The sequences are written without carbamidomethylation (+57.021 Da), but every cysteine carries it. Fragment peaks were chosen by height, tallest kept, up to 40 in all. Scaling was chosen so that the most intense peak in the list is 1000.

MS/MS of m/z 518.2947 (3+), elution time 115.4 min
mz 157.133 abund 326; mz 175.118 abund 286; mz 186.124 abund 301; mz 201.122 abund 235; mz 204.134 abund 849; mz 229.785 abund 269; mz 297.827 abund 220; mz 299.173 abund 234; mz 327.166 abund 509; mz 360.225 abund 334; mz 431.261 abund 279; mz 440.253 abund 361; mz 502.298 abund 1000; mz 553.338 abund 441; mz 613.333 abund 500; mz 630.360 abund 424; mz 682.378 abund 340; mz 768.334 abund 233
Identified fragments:
- y2+ +GK, 204.13
- y4+ +GV, 360.23
- y5+ +A, 431.26
- y6+ +A, 502.30
- y7+ +Q, 630.36
- b4+, 327.17
- b5+ +L, 440.25
- b6+ +L, 553.34
- b7+ +E, 682.38
- y2-H2O+, 186.12
- y7-NH3+, 613.33
- a4+, 299.17
Call: SPAALLEQLQAAGVGK
Probability: 99%
Elemental formula: C68H117N19O22
Error: +0.1 ppm
Bond coverage: 9 of 15
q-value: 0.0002
Protein: Translation initiation factor IF-2 (infB, Q1LLR6)
Residues: 16-31
Species: Cupriavidus metallidurans

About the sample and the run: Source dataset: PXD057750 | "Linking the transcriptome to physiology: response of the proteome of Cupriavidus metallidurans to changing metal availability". Source organism: Cupriavidus metallidurans CH34. Sample conditions: medium: Tris-buffered mineral salt medium with sodium gluconate. Protein digestion was performed with trypsin. MS instrument: Orbitrap Exploris 480 | fragmentation: HCD.